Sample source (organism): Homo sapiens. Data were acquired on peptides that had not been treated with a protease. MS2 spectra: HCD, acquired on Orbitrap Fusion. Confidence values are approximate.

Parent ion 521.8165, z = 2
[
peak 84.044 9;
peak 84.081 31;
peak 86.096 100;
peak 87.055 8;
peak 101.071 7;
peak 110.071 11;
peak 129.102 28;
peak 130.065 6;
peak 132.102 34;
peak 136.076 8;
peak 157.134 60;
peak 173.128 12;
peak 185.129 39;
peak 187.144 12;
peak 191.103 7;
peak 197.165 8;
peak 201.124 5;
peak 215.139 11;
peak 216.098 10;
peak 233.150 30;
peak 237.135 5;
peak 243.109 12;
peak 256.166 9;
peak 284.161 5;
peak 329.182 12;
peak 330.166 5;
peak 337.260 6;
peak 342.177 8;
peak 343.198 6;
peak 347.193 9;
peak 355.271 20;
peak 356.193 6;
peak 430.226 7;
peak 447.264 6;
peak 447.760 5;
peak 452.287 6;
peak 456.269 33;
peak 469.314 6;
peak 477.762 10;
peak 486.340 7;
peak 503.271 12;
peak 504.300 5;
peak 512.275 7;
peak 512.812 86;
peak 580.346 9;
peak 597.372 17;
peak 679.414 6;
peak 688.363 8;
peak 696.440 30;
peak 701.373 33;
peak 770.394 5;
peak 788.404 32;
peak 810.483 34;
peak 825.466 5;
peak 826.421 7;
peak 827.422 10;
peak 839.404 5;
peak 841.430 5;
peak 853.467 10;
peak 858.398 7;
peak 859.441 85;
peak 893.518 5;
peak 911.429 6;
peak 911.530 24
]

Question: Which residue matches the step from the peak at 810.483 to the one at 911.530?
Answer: The two peaks differ by 101.047; this matches threonine (T), residue mass 101.048.

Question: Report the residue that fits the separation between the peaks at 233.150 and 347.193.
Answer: The peaks are 114.043 apart, matching asparagine (N) with residue mass 114.043.

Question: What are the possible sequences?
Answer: KLINQVNTI
Confidence: 0.99

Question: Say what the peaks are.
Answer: 84.04 -> immonium Q-NH3, 84.08 -> immonium K-NH3, 86.10 -> immonium L/I, 87.06 -> immonium N, 101.07 -> immonium Q, 132.10 -> y1, 215.14 -> y2-H2O, 216.10 -> internal NT, 233.15 -> y2, 243.11 -> internal NQ, 329.18 -> y3-H2O, 330.17 -> y3-NH3, 337.26 -> b3-H2O, 342.18 -> internal NQV, 347.19 -> y3, 355.27 -> b3, 356.19 -> internal INQ, 447.26 -> b8-H2O^2+, 447.76 -> b8-NH3^2+, 452.29 -> b4-NH3, 456.27 -> b8^2+, 469.31 -> b4, 512.81 -> p-H2O^2+, 580.35 -> b5-NH3, 597.37 -> b5, 679.41 -> b6-NH3, 688.36 -> y6, 696.44 -> b6, 810.48 -> b7, 893.52 -> b8-H2O, 911.53 -> b8